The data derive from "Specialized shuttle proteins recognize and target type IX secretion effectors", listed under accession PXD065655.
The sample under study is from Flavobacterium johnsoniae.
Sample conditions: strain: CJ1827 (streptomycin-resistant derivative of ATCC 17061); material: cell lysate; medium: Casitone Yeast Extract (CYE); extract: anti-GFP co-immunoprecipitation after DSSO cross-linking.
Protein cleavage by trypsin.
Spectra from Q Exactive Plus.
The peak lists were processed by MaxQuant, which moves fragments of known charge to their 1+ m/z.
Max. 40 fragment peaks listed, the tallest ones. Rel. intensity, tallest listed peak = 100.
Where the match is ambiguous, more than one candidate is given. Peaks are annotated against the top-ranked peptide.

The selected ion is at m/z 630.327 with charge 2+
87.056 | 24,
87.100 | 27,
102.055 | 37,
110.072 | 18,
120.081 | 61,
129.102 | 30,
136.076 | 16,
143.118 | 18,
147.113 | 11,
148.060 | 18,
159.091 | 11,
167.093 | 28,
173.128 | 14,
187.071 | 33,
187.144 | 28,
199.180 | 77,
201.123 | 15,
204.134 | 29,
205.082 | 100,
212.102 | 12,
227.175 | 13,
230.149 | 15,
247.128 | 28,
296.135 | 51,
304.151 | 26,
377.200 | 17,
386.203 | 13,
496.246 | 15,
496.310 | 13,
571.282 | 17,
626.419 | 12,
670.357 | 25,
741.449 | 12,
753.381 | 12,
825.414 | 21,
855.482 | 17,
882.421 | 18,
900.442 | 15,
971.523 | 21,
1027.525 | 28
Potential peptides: no reliable match
Measured neutral mass: 1258.639 Da